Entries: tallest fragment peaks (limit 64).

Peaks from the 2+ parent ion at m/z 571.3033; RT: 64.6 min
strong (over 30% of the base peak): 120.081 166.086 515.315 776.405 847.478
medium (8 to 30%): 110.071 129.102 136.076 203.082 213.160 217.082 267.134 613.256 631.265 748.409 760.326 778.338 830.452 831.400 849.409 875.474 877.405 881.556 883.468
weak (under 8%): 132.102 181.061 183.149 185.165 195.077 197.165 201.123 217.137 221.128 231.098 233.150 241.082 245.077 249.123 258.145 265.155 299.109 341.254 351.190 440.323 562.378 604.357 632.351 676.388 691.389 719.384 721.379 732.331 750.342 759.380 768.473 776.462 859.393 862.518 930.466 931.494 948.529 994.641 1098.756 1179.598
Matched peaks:
mz,ion
166.086,y1
267.134,y2
632.351,b5
719.384,b6
776.405,b7
875.474,b8
249.123,y2-H2O
351.190,b6-H2O^2
759.380,b7-NH3
604.357,a5
691.389,a6
748.409,a7
847.478,a8
258.145,GVT internal
120.081,imm(F)
Best hit: RQLSFSGVTF, probability 99%
Mods: none
Molecular formula: C52H80N14O15
Calculated mass: 1140.5928 Da
Matched intensity: 49%
Cleavages seen: 5 of 9
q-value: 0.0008
Organism: Homo sapiens
Further peaks fit a co-eluting peptide: EETDRFVVF (2+), giving y2 265.155, b5 631.265, b6 778.338, b7 877.405, y7 883.468

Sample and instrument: Organism of origin: Homo sapiens. Conditions of this sample: material: lung tumor tissue; clinical group: non-small cell lung carcinoma; extract: MHC class I immunoprecipitation (W6/32), eluted peptides. The experiment did not involve protease digestion of the sample. Source instrument: orbitrap.